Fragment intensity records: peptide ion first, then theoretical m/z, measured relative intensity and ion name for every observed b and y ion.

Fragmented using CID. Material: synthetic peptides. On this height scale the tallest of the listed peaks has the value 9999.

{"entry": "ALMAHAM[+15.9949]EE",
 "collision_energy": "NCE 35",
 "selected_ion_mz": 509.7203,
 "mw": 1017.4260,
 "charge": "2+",
 "peakList": {"148.060": [600, "y1"],"185.128": [2700, "b2"],"277.103": [1800, "y2"],"316.169": [900, "b3"],"371.672": [400, "b7++"],"387.206": [500, "b4"],"417.660": [3000, "y7++"],"424.138": [700, "y3"],"436.194": [3200, "b8++"],"474.202": [900, "y8++"],"495.176": [900, "y4"],"524.265": [900, "b5"],"595.302": [700, "b6"],"632.234": [1000, "y5"],"703.272": [3300, "y6"],"742.337": [7099, "b7"],"834.312": [9999, "y7"],"871.380": [5200, "b8"],"947.396": [100, "y8"]}}

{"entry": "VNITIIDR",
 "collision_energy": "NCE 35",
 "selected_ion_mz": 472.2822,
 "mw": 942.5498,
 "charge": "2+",
 "peakList": {"175.119": [500, "y1"],"214.119": [6298, "b2"],"290.146": [900, "y2"],"309.184": [100, "y5++"],"327.203": [3100, "b3"],"365.727": [500, "y6++"],"403.230": [4899, "y3"],"422.748": [300, "y7++"],"428.250": [1500, "b4"],"516.314": [4499, "y4"],"541.334": [1400, "b5"],"617.362": [9999, "y5"],"654.419": [300, "b6"],"730.446": [6298, "y6"],"769.445": [200, "b7"],"844.489": [700, "y7"]}}

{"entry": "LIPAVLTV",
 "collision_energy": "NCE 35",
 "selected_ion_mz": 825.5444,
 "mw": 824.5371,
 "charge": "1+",
 "peakList": {"395.265": [200, "b4"],"431.286": [100, "y4"],"494.334": [2800, "b5"],"599.376": [9999, "y6"],"607.418": [3798, "b6"],"708.465": [4399, "b7"],"712.460": [900, "y7"]}}

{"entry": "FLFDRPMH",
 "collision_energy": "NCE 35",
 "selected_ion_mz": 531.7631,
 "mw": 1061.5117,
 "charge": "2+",
 "peakList": {"156.077": [600, "y1"],"261.160": [2400, "b2"],"270.639": [300, "y4++"],"287.117": [200, "y2"],"384.170": [1000, "y3"],"401.687": [3899, "y6++"],"408.228": [400, "b3"],"454.228": [300, "b7++"],"458.229": [2700, "y7++"],"523.255": [2600, "b4"],"540.271": [1999, "y4"],"655.298": [1999, "y5"],"679.356": [1000, "b5"],"802.366": [9999, "y6"],"907.449": [2800, "b7"],"915.451": [300, "y7"]}}

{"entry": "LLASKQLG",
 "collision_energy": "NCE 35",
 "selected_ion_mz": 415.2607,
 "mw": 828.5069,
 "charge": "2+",
 "peakList": {"189.123": [300, "y2"],"227.175": [4199, "b2"],"298.213": [800, "b3"],"302.177": [300, "y6++"],"317.182": [100, "y3"],"358.719": [500, "y7++"],"377.745": [2500, "b7++"],"385.245": [400, "b4"],"445.277": [300, "y4"],"513.340": [100, "b5"],"532.309": [1000, "y5"],"603.346": [9999, "y6"],"641.398": [500, "b6"],"716.430": [500, "y7"]}}

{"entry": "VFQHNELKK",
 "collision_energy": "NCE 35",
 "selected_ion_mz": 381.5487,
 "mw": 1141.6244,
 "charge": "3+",
 "peakList": {"147.113": [200, "y1"],"194.650": [100, "y3++"],"247.144": [1200, "b2"],"275.208": [200, "y2"],"313.656": [100, "b5++"],"316.192": [200, "y5++"],"375.203": [2400, "b3"],"388.292": [200, "y3"],"448.751": [2800, "y7++"],"517.334": [100, "y4"],"522.285": [9999, "y8++"],"631.377": [100, "y5"],"768.436": [200, "y6"],"868.431": [200, "b7"]}}

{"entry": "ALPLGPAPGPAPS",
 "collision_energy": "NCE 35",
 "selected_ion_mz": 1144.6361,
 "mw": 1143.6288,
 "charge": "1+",
 "peakList": {"371.193": [100, "y4"],"525.267": [6699, "y6"],"596.304": [100, "y7"],"620.377": [400, "b7"],"693.357": [1100, "y8"],"717.429": [200, "b8"],"750.378": [1999, "y9"],"774.451": [1000, "b9"],"871.504": [100, "b10"],"942.541": [200, "b11"],"960.515": [9999, "y11"],"1073.599": [200, "y12"]}}

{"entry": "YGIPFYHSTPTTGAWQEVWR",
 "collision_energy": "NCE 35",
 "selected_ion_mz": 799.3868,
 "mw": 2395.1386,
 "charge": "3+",
 "peakList": {"334.176": [300, "b3"],"361.198": [600, "y2"],"452.227": [200, "y6++"],"460.267": [400, "y3"],"533.753": [100, "b9++"],"566.780": [400, "y9++"],"589.309": [900, "y4"],"632.803": [100, "b11++"],"665.831": [2199, "y11++"],"683.327": [300, "b12++"],"711.838": [500, "b13++"],"716.354": [200, "y12++"],"717.368": [1500, "y5"],"747.357": [1700, "b14++"],"759.870": [100, "y13++"],"840.396": [1100, "b15++"],"878.420": [200, "b7"],"903.447": [1600, "y6"],"904.426": [1800, "b16++"],"909.932": [100, "y15++"],"968.947": [800, "b17++"],"974.484": [500, "y7"],"1018.481": [1300, "b18++"],"1031.992": [9999, "y17++"],"1066.499": [1000, "b9"],"1088.534": [100, "y18++"],"1111.521": [700, "b19++"],"1132.553": [300, "y9"],"1233.601": [100, "y10"],"1493.706": [200, "b14"]}}

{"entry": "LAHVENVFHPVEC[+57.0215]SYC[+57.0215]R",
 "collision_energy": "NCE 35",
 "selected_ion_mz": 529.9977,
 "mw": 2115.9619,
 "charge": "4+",
 "peakList": {"249.610": [909, "y3++"],"293.126": [909, "y4++"],"335.150": [3635, "y2"],"373.141": [2273, "y5++"],"382.208": [909, "b7++"],"415.224": [454, "b11+++"],"458.238": [1817, "b12+++"],"498.213": [7729, "y3"],"511.582": [1363, "b13+++"],"585.245": [5000, "y4"],"594.947": [909, "b15+++"],"622.333": [1817, "b11++"],"664.341": [454, "b6"],"668.633": [909, "y16+++"],"677.787": [2727, "y10++"],"686.854": [9999, "b12++"],"745.276": [909, "y5"],"766.869": [4091, "b13++"],"810.385": [3635, "b14++"]}}

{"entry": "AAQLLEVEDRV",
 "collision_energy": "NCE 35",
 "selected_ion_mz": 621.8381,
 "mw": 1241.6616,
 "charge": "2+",
 "peakList": {"271.140": [400, "b3"],"274.187": [300, "y2"],"384.224": [600, "b4"],"389.214": [900, "y3"],"497.308": [1400, "b5"],"518.257": [1500, "y4"],"550.801": [800, "y9++"],"563.299": [9999, "b10++"],"626.351": [200, "b6"],"725.419": [900, "b7"],"746.368": [2300, "y6"],"854.462": [600, "b8"],"859.452": [1200, "y7"],"969.489": [200, "b9"],"972.536": [500, "y8"],"1125.590": [300, "b10"]}}

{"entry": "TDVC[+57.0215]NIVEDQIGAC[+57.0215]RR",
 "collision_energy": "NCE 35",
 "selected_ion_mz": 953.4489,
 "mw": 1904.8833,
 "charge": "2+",
 "peakList": {"488.243": [100, "y8++"],"562.288": [100, "y4"],"590.224": [200, "b5"],"602.299": [700, "y10++"],"658.841": [500, "y11++"],"703.308": [400, "b6"],"715.862": [300, "y12++"],"732.393": [100, "y6"],"802.376": [300, "b7"],"845.412": [9999, "y14++"],"860.452": [3701, "y7"],"866.393": [200, "b15++"],"902.925": [400, "y15++"],"931.419": [2199, "b8"],"975.479": [400, "y8"],"1046.446": [700, "b9"],"1104.521": [100, "y9"],"1174.505": [100, "b10"],"1731.779": [200, "b15"]}}

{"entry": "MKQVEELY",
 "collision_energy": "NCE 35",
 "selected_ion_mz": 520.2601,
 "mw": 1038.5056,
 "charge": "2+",
 "peakList": {"182.081": [5000, "y1"],"260.143": [800, "b2"],"295.165": [3100, "y2"],"373.181": [400, "b6++"],"388.201": [700, "b3"],"424.208": [1100, "y3"],"429.723": [2500, "b7++"],"487.270": [4599, "b4"],"553.250": [2900, "y4"],"616.312": [2900, "b5"],"652.319": [400, "y5"],"745.355": [3501, "b6"],"780.377": [1200, "y6"],"858.439": [9999, "b7"],"908.472": [500, "y7"]}}

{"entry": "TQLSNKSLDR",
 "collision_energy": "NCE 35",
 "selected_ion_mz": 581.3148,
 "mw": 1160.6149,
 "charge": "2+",
 "peakList": {"175.119": [1300, "y1"],"230.114": [4499, "b2"],"290.146": [500, "y2"],"343.198": [1400, "b3"],"366.704": [200, "y6++"],"403.230": [700, "y3"],"410.220": [400, "y7++"],"430.230": [200, "b4"],"436.745": [100, "b8++"],"466.762": [6201, "y8++"],"490.262": [4199, "y4"],"494.259": [300, "b9++"],"530.791": [1300, "y9++"],"544.273": [400, "b5"],"618.357": [1600, "y5"],"672.367": [400, "b6"],"732.400": [2300, "y6"],"759.400": [800, "b7"],"819.432": [8998, "y7"],"872.484": [400, "b8"],"932.516": [9999, "y8"],"987.511": [3601, "b9"]}}

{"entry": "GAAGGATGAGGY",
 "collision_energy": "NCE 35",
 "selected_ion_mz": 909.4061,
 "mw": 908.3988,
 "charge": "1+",
 "peakList": {"296.124": [200, "y3"],"367.161": [200, "y4"],"385.183": [200, "b6"],"424.183": [700, "y5"],"486.231": [900, "b7"],"525.230": [5297, "y6"],"543.252": [900, "b8"],"596.267": [9999, "y7"],"614.289": [2600, "b9"],"653.289": [6699, "y8"],"671.311": [1500, "b10"],"710.310": [9599, "y9"],"728.332": [3300, "b11"],"781.348": [3701, "y10"]}}